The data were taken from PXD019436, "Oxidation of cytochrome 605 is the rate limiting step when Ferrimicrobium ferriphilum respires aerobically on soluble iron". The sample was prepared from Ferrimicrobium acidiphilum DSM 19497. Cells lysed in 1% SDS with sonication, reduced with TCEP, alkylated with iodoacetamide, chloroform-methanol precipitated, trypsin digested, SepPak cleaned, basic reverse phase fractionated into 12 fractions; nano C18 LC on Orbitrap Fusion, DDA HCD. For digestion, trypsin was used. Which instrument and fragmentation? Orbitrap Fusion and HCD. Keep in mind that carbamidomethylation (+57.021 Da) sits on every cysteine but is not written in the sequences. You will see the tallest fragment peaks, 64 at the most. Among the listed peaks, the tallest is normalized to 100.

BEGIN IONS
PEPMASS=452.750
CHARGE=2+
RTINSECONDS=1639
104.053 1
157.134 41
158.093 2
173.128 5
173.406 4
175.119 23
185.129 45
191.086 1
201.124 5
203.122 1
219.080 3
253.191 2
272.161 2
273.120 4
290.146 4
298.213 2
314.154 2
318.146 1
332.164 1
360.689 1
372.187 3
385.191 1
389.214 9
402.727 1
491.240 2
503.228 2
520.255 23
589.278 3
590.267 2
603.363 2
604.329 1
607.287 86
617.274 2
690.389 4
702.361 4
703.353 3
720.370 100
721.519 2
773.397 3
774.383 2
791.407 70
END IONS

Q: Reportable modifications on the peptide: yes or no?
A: No reportable modification.

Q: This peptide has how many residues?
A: 8 residues.

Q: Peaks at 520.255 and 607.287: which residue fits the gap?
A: The two peaks differ by 87.032; this matches serine (S), residue mass 87.032.

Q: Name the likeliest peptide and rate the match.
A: IALSMVDR
ID confidence: very strong, 99%

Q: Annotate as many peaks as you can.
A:
y1: 175.119
y2: 290.146
y3: 389.214
y4: 520.255
y5: 607.287
y6: 720.370
y6++: 360.689
y7: 791.407
b2: 185.129
b3: 298.213
y1-NH3: 158.093
y2-NH3: 273.120
y3-NH3: 372.187
y4-NH3: 503.228
y5-H2O: 589.278
y6-H2O: 702.361
y7-H2O: 773.397
y7-NH3: 774.383
a2: 157.134
int(LS-CO): 173.128
int(SM-CO): 191.086
int(LS): 201.124
int(SM): 219.080
int(ALS): 272.161
int(LSM-H2O): 314.154
int(SMV): 318.146
int(LSM): 332.164
imm M: 104.053

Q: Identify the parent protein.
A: Elongation factor Ts (tsf, A0A0D8FVW0), residues 62 to 69.

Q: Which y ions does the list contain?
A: y1, y2, y3, y4, y5, y6 and y7.

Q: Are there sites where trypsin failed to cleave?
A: Zero missed sites.

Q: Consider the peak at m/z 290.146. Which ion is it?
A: Peak at m/z 290.146, assigned y2: the last 2 residues (DR), charge 1+.